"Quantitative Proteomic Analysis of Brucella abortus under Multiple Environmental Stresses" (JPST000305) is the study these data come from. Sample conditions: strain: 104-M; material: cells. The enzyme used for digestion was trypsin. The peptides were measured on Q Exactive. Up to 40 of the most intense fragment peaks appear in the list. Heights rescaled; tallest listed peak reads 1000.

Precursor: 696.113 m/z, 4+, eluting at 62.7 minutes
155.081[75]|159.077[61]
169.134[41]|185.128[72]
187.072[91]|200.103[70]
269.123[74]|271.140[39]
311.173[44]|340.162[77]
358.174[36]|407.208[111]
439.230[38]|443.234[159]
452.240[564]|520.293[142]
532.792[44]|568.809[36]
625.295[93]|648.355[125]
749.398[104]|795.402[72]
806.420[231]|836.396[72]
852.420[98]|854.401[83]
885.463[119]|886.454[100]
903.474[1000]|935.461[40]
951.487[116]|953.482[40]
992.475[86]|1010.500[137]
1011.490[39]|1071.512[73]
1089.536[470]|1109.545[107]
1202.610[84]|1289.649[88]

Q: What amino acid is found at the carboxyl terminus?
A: Arginine (R).

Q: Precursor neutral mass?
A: 2780.423 Da, obtained as 4 × (m/z − 1.00728).

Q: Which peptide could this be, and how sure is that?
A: GTPVNQGEAVGVIAAQSIGEPGTQLTMR
How sure: 0.99

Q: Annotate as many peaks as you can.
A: 155.081 is PG internal, 159.077 is b2, 185.128 is IA internal, 187.072 is GE internal, 200.103 is AQ internal, 271.140 is AAQ internal, 311.173 is PVN internal, 358.174 is AAQS internal, 407.208 is y3, 439.230 is PVNQ internal, 443.234 is y8-H2O^2, 452.240 is y8^2, 520.293 is y4, 625.295 is PVNQGE internal, 648.355 is y5, 749.398 is y6, 806.420 is y7, 836.396 is b9-H2O, 854.401 is b9, 885.463 is y8-H2O, 903.474 is y8, 935.461 is b10-H2O, 953.482 is b10, 992.475 is b11-H2O, 1010.500 is b11, 1071.512 is y10-H2O, 1089.536 is y10, 1109.545 is b12, 1202.610 is y11, 1289.649 is y12

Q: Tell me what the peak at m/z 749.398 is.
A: m/z 749.398, ion y6, the last 6 residues (TQLTMR), charge 1+.

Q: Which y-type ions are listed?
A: y3, y4, y5, y6, y7, y8, y10, y11 and y12.

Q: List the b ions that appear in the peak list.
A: b2, b9, b10, b11 and b12.